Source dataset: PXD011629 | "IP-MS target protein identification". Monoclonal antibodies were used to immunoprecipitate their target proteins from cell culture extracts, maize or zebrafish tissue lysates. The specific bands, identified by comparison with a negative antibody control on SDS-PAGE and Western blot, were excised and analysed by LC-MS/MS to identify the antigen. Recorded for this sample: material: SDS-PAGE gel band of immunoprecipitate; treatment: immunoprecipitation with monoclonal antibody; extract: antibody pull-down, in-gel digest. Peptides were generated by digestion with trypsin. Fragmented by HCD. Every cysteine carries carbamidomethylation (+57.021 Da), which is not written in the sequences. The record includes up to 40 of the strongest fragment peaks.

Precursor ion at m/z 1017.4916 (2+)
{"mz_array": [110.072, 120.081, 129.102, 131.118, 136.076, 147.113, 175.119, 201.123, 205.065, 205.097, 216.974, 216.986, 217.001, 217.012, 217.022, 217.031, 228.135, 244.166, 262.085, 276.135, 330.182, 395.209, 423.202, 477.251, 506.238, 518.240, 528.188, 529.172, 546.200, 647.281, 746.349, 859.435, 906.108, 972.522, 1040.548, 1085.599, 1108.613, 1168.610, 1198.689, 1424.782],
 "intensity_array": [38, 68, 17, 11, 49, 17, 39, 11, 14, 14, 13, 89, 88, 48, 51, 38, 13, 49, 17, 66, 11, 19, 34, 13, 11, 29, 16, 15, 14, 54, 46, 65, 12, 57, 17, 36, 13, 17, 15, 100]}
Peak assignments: 147.113: y1 | 244.166: y2 | 518.240: y4 | 647.281: y5 | 746.349: y6 | 859.435: y7 | 972.522: y8 | 1085.599: y9 | 1198.689: y10 | 1424.782: y12 | 205.065: b2 | 262.085: b3 | 129.102: y1-H2O | 546.200: b6-CH4SO
Proposed peptide: GM[Oxidation]GM[Oxidation]NSPELLLLVENCPK (prob. 99%)
Mods: oxidation on M2 and oxidation on M4; Elemental formula: C85H144N22O29S3; Explained intensity: 39%; Bond coverage: 12 of 17; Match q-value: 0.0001; From protein: Symplekin (SYMPK, Q92797); Organism: Homo sapiens; Stretches of unproven order: G1-M2, M4-S6, P7-E8, N15-C16